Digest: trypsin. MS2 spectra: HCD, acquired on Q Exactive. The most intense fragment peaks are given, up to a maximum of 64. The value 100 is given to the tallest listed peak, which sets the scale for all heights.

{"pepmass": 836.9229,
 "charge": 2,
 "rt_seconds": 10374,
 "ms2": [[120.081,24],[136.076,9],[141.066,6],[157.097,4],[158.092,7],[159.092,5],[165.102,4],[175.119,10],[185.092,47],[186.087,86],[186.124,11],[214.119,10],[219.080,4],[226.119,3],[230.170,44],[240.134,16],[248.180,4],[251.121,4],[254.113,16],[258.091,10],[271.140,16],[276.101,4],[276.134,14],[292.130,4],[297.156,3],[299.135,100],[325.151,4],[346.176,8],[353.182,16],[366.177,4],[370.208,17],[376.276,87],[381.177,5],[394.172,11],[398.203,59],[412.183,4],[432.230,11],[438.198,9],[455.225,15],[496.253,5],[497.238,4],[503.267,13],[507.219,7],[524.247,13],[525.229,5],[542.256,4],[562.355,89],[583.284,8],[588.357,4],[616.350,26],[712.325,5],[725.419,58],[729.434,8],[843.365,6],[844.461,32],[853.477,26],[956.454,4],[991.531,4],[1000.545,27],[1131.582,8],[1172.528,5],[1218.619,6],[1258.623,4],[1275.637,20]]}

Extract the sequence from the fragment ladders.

The precursor ion at m/z 836.9229 carries charge 2+, so its neutral mass is 1671.831 Da.

y series, C-terminal residue first, counted from water plus a proton (19.018):
y1 376.276: +357.258 = K(+229.16)
y2 562.355: +186.079 = W
y3 725.419: +163.064 = Y
y4 853.477: +128.058 = Q
y5 1000.545: +147.068 = F
y6 1131.582: +131.037 = M
y7 1218.619: +87.037 = S
y8 1275.637: +57.018 = G
Interval from the last y ion to the full peptide (MH+): 397.20 = an open gap

b series (read from the N-terminus; start 1.007, a proton):
b2 185.092: +184.085 = a gap that may be P + S (this step gives no order)
b3 299.135: +114.043 = N
b4 398.203: +99.068 = V
b5 455.225: +57.022 = G
b6 542.256: +87.031 = S

These singly charged ions give only part of the sequence: {184.085}NVGSMFQYWK[+229.1629].

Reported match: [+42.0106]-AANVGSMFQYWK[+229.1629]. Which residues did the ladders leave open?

Gap 184.085 -> [+42.0106]-AA (184.085)
The peptide's calculated mass is 1671.828 Da.

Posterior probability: 99%
Fragment ions: 299.14 is b3 | 562.36 is y2 | 376.28 is y1 | 186.09 is internal-AN | 398.20 is b4 | 725.42 is y3 | 185.09 is b2 | 230.17 is cleaved tag | 1000.55 is y5 | 853.48 is y4 | 120.08 is F immonium | 1275.64 is y8 | 370.21 is a4 | 271.14 is a3 | 455.23 is b5 | 276.13 is internal-FQ | 524.25 is b6-H2O | 186.12 is internal-NV-CO | 214.12 is internal-NV | 258.09 is internal-GSM-H2O | 438.20 is b5-NH3 | 136.08 is Y immonium | 1131.58 is y6 | 158.09 is internal-AN-CO | 1218.62 is y7 | 525.23 is b6-NH3 | 159.09 is W immonium | 381.18 is b4-NH3 | 276.10 is internal-GSM | 219.08 is internal-SM | 1258.62 is y8-NH3 | 292.13 is internal-QY | 542.26 is b6 | 157.10 is a2